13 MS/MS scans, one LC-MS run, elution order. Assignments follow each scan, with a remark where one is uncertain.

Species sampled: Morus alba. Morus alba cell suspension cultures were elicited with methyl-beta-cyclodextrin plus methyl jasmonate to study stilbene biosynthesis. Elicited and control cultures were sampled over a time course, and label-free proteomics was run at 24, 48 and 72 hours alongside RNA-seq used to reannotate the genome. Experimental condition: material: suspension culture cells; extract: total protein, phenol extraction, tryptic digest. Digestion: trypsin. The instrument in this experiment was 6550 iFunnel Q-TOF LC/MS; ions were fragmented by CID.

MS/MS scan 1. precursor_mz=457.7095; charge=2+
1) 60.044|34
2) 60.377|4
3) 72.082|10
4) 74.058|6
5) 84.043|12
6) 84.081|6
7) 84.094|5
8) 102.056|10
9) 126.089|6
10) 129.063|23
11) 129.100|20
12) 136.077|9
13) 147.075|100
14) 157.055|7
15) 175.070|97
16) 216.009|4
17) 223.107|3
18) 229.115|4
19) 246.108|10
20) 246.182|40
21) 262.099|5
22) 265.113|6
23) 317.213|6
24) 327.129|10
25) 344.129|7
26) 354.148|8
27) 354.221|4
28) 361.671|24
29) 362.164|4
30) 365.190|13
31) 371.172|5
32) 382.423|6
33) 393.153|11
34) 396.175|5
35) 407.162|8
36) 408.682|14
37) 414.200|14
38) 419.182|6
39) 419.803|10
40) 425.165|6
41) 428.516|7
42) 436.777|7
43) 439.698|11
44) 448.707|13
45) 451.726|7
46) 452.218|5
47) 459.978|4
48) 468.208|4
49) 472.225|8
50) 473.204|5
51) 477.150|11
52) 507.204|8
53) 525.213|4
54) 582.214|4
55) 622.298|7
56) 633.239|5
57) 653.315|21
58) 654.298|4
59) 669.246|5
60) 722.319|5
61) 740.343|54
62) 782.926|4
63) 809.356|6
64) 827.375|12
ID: SSSYEDVK
P(correct): 95%
Mass error: +1.7 ppm
From protein: Glyceraldehyde-3-phosphate dehydrogenase (L484_023933, W9R0D7)
Interpreted peaks:
60.044: a(1)+
72.082: imm(V)
84.043: imm(E-H2O)
84.081: imm(K-NH3)
129.100: y(1)-H2O+
136.077: imm(Y)
147.075: a(2)+
175.070: b(2)+
246.182: y(2)+
262.099: b(3)+
361.671: y(6)-H2O++
362.164: y(6)-NH3++
407.162: b(4)-H2O+
414.200: y(7)++
425.165: b(4)+
448.707: prec-H2O++
507.204: int YEDV
653.315: y(5)+
669.246: b(6)+
740.343: y(6)+
809.356: y(7)-H2O+
827.375: y(7)+

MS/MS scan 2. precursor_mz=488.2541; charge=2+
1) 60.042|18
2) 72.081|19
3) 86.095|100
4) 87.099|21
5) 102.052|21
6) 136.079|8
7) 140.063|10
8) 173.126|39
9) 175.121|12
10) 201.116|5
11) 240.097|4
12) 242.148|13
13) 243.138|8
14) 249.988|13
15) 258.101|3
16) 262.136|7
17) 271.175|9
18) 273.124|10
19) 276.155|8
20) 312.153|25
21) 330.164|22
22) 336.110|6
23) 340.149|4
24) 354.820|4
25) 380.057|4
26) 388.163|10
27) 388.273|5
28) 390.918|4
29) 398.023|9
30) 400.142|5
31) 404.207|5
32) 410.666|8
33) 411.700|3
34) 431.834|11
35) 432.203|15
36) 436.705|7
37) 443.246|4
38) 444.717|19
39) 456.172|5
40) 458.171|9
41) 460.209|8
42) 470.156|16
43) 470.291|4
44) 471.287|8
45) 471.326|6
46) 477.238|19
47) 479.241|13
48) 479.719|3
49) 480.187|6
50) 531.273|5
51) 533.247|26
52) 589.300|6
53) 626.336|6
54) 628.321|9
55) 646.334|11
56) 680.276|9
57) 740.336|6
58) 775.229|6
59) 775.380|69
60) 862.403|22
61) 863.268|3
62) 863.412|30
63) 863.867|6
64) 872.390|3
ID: LSEIEQEK
P(correct): 99%
Mass error: +1.6 ppm
From protein: Aldo-keto reductase family 4 member C10 (L484_016980, W9QG57)
Interpreted peaks:
86.095: imm(L/I)
87.099: imm(L/I) isotope
173.126: a(2)+
276.155: y(2)+
312.153: b(3)-H2O+
330.164: b(3)+
404.207: y(3)+
443.246: b(4)+
479.241: prec-H2O++
533.247: y(4)+
628.321: y(5)-H2O+
646.334: y(5)+
775.380: y(6)+
862.403: y(7)+

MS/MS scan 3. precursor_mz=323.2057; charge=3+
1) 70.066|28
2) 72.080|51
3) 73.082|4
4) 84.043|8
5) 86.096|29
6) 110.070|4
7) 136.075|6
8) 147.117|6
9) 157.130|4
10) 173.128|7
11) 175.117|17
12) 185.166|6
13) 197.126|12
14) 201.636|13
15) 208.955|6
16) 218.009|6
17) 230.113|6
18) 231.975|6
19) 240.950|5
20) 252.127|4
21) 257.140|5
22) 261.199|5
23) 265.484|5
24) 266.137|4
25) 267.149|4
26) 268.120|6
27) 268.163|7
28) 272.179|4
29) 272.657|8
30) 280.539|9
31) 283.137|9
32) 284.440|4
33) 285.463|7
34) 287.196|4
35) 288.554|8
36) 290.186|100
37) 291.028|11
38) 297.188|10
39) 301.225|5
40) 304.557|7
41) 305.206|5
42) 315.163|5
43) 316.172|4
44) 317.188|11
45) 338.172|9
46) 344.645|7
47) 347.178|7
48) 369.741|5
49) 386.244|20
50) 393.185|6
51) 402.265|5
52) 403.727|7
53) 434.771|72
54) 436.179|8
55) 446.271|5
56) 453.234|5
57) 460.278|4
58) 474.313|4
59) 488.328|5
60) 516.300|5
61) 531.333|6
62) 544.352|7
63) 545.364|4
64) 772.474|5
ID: VPGAVGAIKR
P(correct): 85%
Mass error: -2.2 ppm
From protein: GBF-interacting protein 1 N-terminal domain-containing protein (L484_004857, W9QMQ8)
Interpreted peaks:
70.066: imm(P)
72.080: imm(V)
73.082: imm(V) isotope
86.096: imm(L/I)
175.117: y(1)+
197.126: b(2)+
386.244: y(8)++
434.771: y(9)++
544.352: y(5)+

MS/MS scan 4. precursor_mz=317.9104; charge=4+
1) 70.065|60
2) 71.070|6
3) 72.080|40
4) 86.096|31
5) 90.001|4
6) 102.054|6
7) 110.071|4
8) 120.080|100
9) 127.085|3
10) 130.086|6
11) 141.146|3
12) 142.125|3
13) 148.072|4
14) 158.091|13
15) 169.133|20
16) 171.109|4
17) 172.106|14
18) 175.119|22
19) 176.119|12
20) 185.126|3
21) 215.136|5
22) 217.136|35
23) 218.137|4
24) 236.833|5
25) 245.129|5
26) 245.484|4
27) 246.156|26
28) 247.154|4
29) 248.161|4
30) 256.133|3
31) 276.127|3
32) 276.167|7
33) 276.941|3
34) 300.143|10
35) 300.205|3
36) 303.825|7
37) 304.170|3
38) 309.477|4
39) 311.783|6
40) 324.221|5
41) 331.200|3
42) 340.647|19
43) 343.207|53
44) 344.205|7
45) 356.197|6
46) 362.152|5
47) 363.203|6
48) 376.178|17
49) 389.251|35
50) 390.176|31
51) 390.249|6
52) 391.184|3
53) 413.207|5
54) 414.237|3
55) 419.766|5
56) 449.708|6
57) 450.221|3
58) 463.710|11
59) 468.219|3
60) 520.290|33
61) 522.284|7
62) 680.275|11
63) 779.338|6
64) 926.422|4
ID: FEHHEVFPAR
P(correct): 98%
Mass error: +2.1 ppm
From protein: diaminopimelate epimerase (L484_008907, W9REY5)
Interpreted peaks:
70.065: imm(P)
72.080: imm(V)
102.054: imm(E)
110.071: imm(H)
120.080: imm(F)
158.091: y(1)-NH3+
172.106: y(3)++
175.119: y(1)+
245.129: int FP
246.156: y(2)+
309.477: b(7)+++
340.647: b(5)++
343.207: y(3)+
390.176: b(6)++
463.710: b(7)++
680.275: b(5)+
779.338: b(6)+
926.422: b(7)+

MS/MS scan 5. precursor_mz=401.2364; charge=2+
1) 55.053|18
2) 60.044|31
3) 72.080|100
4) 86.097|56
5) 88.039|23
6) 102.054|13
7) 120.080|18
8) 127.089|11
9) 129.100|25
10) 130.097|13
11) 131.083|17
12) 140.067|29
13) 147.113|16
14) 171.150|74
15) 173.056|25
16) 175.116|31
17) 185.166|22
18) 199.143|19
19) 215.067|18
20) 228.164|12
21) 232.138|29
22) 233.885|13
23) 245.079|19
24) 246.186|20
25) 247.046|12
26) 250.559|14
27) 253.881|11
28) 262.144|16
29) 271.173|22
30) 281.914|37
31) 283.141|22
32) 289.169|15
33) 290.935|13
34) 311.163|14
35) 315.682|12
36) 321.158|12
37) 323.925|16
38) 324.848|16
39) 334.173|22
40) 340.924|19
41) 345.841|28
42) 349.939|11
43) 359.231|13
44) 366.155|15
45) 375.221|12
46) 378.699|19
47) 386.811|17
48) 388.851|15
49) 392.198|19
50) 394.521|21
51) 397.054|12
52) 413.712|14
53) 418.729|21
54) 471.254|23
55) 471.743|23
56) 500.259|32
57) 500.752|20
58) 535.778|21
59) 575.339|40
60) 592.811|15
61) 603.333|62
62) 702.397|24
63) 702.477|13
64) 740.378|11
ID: VVDELVK
P(correct): 75%
Close rivals: VVDDLLK 15%
More than one sequence is compatible with the scan.
Interpreted peaks for the first candidate:
72.080: imm(V)
86.097: imm(L/I)
88.039: imm(D)
102.054: imm(E)
147.113: y(1)+
171.150: a(2)+
199.143: b(2)+
246.186: y(2)+
603.333: y(5)+
702.397: y(6)+

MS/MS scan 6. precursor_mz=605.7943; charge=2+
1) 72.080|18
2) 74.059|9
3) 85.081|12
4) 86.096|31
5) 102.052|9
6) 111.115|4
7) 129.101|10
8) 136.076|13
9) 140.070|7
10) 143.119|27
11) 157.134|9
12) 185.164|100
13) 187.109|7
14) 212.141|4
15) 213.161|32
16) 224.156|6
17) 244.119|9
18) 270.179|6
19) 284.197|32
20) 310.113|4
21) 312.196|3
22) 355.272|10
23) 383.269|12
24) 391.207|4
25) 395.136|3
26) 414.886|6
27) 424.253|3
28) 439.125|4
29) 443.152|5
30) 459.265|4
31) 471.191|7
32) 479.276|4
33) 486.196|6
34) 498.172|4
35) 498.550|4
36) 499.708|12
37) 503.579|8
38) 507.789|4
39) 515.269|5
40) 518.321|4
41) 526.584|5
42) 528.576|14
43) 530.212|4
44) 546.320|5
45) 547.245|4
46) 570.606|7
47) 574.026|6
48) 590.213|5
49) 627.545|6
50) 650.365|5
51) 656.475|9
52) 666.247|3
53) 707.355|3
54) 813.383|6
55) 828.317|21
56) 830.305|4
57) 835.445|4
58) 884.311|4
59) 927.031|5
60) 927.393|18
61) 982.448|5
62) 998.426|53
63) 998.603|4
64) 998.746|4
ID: VIAVYC[Carbamidomethyl]DENK
P(correct): 90%
Mass error: +3.4 ppm
From protein: Eukaryotic peptide chain release factor GTP-binding subunit (L484_022727, W9SCB4)
Interpreted peaks:
72.080: imm(V)
86.096: imm(L/I)
129.101: y(1)-H2O+
136.076: imm(Y)
185.164: a(2)+
213.161: b(2)+
284.197: b(3)+
355.272: a(4)+
383.269: b(4)+
439.125: int YC[Carbamidomethyl]D
499.708: y(8)++
546.320: b(5)+
547.245: y(9)-H2O++
828.317: y(6)+
927.393: y(7)+
998.426: y(8)+

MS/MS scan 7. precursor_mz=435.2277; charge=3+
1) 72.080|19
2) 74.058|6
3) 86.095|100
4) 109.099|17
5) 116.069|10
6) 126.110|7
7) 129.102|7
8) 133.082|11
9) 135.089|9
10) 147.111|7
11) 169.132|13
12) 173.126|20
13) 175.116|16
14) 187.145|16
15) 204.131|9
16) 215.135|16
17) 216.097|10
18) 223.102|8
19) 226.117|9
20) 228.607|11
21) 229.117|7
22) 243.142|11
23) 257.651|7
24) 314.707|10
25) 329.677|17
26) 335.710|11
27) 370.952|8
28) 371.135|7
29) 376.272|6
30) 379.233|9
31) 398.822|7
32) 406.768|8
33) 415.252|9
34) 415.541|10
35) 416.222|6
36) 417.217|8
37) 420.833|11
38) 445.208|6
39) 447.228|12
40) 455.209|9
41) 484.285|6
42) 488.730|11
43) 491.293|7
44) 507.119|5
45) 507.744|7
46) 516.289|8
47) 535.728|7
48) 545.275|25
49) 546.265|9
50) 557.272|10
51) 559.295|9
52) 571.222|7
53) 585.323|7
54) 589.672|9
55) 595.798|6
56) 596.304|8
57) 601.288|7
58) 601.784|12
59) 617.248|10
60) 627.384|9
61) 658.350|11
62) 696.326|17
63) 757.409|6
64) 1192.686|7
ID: LTLSYVGNHDGK
P(correct): 98%
Mass error: +3.4 ppm
Interpreted peaks:
72.080: imm(V)
86.095: imm(L/I)
129.102: y(1)-H2O+
147.111: y(1)+
187.145: a(2)+
204.131: y(2)+
215.135: b(2)+
415.252: b(4)+
445.208: y(8)++
488.730: y(9)++
545.275: y(10)++
595.798: y(11)++
596.304: y(11)++ isotope

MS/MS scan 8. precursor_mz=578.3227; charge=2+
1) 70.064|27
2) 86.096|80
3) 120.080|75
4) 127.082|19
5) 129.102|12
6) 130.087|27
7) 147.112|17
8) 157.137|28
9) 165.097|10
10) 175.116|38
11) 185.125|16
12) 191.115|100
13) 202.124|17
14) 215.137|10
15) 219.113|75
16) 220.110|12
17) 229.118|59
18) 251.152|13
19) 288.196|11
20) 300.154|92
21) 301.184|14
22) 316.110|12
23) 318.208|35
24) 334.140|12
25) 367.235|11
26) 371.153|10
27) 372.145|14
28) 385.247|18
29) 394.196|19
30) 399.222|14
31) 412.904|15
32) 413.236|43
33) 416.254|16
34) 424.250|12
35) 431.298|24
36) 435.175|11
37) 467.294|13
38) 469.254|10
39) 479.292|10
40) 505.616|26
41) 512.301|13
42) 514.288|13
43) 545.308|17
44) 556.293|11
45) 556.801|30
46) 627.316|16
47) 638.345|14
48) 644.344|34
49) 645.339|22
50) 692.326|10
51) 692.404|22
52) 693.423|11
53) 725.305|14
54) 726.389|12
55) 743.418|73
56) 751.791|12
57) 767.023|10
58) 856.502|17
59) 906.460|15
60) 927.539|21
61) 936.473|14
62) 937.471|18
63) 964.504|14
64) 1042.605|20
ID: IDALVNNAGIR
P(correct): 90%
Mass error: -8.6 ppm
From protein: 3-oxoacyl-[acyl-carrier-protein] reductase FabG (L484_014679, W9SM73)
Interpreted peaks:
86.096: imm(L/I)
175.116: y(1)+
229.118: b(2)+
300.154: b(3)+
399.222: int DALV
413.236: b(4)+
416.254: y(4)+
512.301: b(5)+
627.316: y(6)-NH3+
644.344: y(6)+
726.389: y(7)-NH3+
743.418: y(7)+
856.502: y(8)+
927.539: y(9)+
964.504: b(10)-NH3+

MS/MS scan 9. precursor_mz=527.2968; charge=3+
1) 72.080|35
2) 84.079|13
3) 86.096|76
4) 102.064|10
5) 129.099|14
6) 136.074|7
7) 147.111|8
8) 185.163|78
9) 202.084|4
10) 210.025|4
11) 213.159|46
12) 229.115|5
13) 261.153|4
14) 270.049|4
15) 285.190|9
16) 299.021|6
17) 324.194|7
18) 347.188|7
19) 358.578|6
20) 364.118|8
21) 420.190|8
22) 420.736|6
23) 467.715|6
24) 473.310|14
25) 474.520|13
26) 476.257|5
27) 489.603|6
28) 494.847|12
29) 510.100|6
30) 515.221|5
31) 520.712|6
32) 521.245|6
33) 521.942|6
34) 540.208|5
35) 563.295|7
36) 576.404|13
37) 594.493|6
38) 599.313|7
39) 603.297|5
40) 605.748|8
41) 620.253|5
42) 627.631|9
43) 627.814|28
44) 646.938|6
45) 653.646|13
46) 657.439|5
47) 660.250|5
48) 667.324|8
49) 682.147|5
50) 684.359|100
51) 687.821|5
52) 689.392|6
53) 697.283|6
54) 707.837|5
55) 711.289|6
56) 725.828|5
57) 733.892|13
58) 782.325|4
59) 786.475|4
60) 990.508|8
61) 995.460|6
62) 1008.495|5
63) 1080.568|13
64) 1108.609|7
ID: LVIEDHSELAIVNK
P(correct): 99%
Mass error: +4.3 ppm
From protein: CBM20 domain-containing protein (L484_015581, W9S2V9)
Interpreted peaks:
72.080: imm(V)
86.096: imm(L/I)
147.111: y(1)+
185.163: a(2)+
213.159: b(2)+
261.153: y(2)+
473.310: y(4)+
563.295: y(10)++
627.814: y(11)++
657.439: y(6)+
684.359: y(12)++
733.892: y(13)++
786.475: y(7)+

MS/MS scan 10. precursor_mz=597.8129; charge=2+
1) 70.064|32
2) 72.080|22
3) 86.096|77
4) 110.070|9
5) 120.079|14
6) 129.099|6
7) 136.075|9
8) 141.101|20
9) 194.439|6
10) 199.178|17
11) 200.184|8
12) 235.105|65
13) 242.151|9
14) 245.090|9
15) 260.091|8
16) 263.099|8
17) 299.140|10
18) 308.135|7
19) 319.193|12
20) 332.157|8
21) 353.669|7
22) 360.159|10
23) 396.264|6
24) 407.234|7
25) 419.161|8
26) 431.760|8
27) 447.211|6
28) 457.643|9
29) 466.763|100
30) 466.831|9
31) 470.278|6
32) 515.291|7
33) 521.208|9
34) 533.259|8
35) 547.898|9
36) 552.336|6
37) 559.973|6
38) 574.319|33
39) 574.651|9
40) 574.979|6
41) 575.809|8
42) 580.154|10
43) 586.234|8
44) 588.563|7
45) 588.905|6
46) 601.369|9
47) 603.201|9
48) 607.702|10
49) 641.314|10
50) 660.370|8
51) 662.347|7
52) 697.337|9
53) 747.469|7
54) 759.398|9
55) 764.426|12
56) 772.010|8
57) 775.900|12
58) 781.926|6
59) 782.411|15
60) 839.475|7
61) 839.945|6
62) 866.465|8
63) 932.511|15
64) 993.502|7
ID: DFPAYAVLGNK
P(correct): 90%
Mass error: +2.7 ppm
From protein: Subtilisin-like protease (L484_027403, W9R6D5)
Interpreted peaks:
70.064: imm(P)
72.080: imm(V)
86.096: imm(L/I)
120.079: imm(F)
136.075: imm(Y)
235.105: a(2)+
245.090: b(2)-H2O+
263.099: b(2)+
332.157: a(3)+
360.159: b(3)+
466.763: y(9)++
601.369: y(6)+
764.426: y(7)+
932.511: y(9)+

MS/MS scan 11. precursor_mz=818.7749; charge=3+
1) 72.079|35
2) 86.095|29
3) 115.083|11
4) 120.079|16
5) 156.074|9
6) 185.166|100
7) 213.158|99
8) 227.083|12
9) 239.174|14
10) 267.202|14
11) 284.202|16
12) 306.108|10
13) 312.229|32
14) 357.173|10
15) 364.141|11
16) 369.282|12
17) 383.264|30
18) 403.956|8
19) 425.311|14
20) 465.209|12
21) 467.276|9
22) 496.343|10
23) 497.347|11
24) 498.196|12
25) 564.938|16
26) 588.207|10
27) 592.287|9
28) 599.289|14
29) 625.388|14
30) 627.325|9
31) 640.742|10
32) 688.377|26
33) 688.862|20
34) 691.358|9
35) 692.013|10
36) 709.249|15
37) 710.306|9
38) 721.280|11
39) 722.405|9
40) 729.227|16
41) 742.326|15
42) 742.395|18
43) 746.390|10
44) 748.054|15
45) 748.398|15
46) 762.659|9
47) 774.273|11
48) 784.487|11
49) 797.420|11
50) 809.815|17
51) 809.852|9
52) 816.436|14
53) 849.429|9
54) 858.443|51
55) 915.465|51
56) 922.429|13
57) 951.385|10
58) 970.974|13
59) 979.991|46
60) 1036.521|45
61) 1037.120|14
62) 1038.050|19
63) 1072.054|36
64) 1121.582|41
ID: VIVAIENPQDITVQSARPYGQR
P(correct): 90%
Mass error: +0.1 ppm
From protein: Small ribosomal subunit protein uS2 (L484_003583, W9RF52)
Interpreted peaks:
72.079: imm(V)
86.095: imm(L/I)
185.166: a(2)+
213.158: b(2)+
312.229: b(3)+
357.173: int IEN
383.264: b(4)+
496.343: b(5)+
625.388: b(6)+
688.377: y(12)++
722.405: b(7)-NH3+
748.054: y(20)+++
849.429: y(15)-H2O++
858.443: y(15)++
915.465: y(16)++
970.974: y(17)-H2O++
979.991: y(17)++
1036.521: y(18)++
1072.054: y(19)++
1121.582: y(20)++

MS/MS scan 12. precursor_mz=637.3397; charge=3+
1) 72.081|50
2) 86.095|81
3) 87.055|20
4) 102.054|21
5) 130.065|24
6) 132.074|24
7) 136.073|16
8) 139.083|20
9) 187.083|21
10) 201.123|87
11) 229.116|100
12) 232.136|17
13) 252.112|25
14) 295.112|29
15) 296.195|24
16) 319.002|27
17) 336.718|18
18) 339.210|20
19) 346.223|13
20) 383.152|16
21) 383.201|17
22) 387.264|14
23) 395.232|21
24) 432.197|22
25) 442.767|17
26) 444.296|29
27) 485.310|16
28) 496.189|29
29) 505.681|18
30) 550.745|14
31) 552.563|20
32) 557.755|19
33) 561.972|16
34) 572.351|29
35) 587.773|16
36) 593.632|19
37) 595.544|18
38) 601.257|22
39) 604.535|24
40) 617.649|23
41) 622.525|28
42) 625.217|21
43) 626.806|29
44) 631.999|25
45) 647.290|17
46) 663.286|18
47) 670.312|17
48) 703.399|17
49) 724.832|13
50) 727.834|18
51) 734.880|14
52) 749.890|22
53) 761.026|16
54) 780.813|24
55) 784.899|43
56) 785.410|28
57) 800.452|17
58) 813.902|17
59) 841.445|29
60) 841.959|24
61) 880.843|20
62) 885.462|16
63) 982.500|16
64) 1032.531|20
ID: EVLAGGHLGFEEVQGVLR
P(correct): 90%
Mass error: -4.4 ppm
From protein: Anthranilate phosphoribosyltransferase (L484_027694, W9RCP9)
Interpreted peaks:
72.081: imm(V)
86.095: imm(L/I)
102.054: a(1)+
201.123: a(2)+
229.116: b(2)+
387.264: y(3)+
395.232: b(4)-H2O+
444.296: y(4)+
572.351: y(5)+
784.899: y(15)++
800.452: y(7)+
841.445: y(16)++

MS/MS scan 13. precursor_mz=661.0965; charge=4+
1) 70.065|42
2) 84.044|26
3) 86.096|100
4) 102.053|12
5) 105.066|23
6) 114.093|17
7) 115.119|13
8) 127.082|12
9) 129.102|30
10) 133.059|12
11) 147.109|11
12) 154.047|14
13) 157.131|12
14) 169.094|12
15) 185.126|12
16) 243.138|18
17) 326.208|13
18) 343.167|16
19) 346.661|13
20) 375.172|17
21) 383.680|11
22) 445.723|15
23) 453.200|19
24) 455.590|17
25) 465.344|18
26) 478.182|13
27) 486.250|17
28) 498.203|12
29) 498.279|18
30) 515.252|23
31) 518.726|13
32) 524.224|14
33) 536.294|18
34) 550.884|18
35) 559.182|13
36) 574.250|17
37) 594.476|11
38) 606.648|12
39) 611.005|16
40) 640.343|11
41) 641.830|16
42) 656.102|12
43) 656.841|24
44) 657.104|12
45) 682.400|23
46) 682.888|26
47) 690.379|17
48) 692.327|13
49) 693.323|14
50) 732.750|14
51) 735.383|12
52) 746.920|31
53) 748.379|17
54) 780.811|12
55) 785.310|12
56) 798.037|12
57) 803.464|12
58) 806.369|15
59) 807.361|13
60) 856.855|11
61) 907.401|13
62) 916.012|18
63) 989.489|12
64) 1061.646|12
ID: IKEDPSLKPILEEIETGGPAAMM[Oxidation]R
P(correct): 55%
Close rivals: IKEDPSLKPILEEIETGGPAAM[Oxidation]MR 35%
The fragments leave the site open.
From protein: Ankyrin repeat domain-containing protein 2 (L484_013768, W9QLS3)
Interpreted peaks for the first candidate:
70.065: imm(P)
84.044: imm(E-H2O)
86.096: imm(L/I)
346.661: y(6)++
375.172: y(7)++
453.200: y(3)+
486.250: b(4)+
498.279: b(13)+++
518.726: y(10)++
524.224: y(4)+
656.841: prec-NH3++++
682.400: b(12)++
692.327: y(6)+
746.920: b(13)++
803.464: b(14)++
806.369: y(8)+
907.401: y(9)+